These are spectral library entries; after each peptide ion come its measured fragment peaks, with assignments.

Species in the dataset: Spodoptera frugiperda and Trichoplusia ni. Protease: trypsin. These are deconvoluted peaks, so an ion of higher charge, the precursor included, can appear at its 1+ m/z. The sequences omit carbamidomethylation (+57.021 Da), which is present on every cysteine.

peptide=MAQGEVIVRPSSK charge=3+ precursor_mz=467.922
[1071.615, 999] <y10+>
[786.484, 993] <y7+>
[1182.653, 803] <y11-NH3+>
[673.400, 590] <y6+>
[175.090, 456] <a2+>
[885.551, 447] <y8+>
[591.336, 304] <y11-H2O++>
[1270.715, 250] <y12+>
[574.333, 202] <y5+>
[1235.676, 187]
[1199.672, 162] <y11+>
[1014.597, 162] <y9+>
[203.085, 160] <b2+>
[130.069, 158]
[200.103, 139] <AQ internal>
[443.283, 137] <y8++>
[418.228, 123] <y4+>
[397.174, 95]
[286.141, 93] <GEV internal>
[1053.577, 92]
[187.072, 89] <GE internal>
[183.078, 83]
[369.178, 82]
[129.103, 80] <y1-H2O+>
[315.130, 77] <QGE internal>
[394.561, 75]
[298.104, 69]
[147.112, 63] <y1+>
[515.221, 54]
[943.518, 51]
[257.124, 51] <AQG internal>
[443.779, 50]
[130.086, 46] <y1-NH3+>
[658.388, 45]
[186.087, 45] <QG internal>
[396.188, 44]
[337.204, 43] <y6++>
[582.826, 43]
[159.076, 41] <GE-CO internal>
[822.380, 40]
[768.471, 40] <y7-H2O+>
[297.118, 37] <QGE-H2O internal>
[545.302, 37]
[655.394, 37] <y6-H2O+>
[158.063, 31]
[141.066, 25]
[168.076, 24]
[185.164, 24]
[931.514, 22]
[207.112, 22]
[386.164, 22] <AQGE internal>
[351.170, 20]
[769.461, 20] <y7-NH3+>
[765.423, 19]
[136.076, 19]
[519.279, 19]
[887.543, 19]
[557.308, 18] <y5-NH3+>
[853.490, 18]
[166.050, 18]
[234.144, 18] <y2+>
[640.368, 18]
[279.099, 18]
[498.794, 17] <y9-H2O++>
Estimated confidence: 0.99